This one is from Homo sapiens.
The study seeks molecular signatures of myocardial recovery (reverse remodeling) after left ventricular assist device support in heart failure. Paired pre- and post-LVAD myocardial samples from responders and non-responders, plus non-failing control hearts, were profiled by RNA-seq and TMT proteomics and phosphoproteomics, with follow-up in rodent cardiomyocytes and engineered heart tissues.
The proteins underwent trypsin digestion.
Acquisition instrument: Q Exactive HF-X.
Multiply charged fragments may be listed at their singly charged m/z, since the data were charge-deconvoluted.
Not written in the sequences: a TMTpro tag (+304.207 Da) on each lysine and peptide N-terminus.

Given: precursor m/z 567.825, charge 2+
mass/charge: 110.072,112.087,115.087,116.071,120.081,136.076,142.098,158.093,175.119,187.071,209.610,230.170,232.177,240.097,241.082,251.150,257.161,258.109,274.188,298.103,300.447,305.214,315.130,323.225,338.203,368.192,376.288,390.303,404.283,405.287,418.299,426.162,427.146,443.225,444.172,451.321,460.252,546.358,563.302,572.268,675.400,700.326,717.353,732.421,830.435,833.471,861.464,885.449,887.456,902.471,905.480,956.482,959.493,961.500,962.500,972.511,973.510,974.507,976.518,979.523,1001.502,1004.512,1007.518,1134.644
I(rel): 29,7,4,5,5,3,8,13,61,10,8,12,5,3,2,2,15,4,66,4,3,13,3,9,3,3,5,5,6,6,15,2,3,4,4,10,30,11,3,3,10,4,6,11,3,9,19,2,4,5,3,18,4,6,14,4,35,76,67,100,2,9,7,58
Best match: LQEGEVR
ID confidence: 0.99
Chemical formula: C42[13C]7H84N12[15N]2O16
Share of listed intensity explained: 41%
Source protein: Atrial natriuretic peptide-converting enzyme (CORIN, Q9Y5Q5)
Residues: 942-948
Protein's organism: Homo sapiens
Fragment matches: 112.087 = imm R-NH3, 158.093 = y1-NH3+, 175.119 = y1+, 257.161 = y2-NH3+, 274.188 = y2+, 305.214 = tag ion, 315.130 = internal QEG, 390.303 = a1+, 418.299 = b1+, 443.225 = y4-NH3+, 444.172 = internal QEGE, 460.252 = y4+, 546.358 = b2+, 572.268 = y5-NH3+, 675.400 = b3+, 700.326 = y6-NH3+, 717.353 = y6+, 732.421 = b4+, 833.471 = a5+, 861.464 = b5+, 1134.644 = precursor+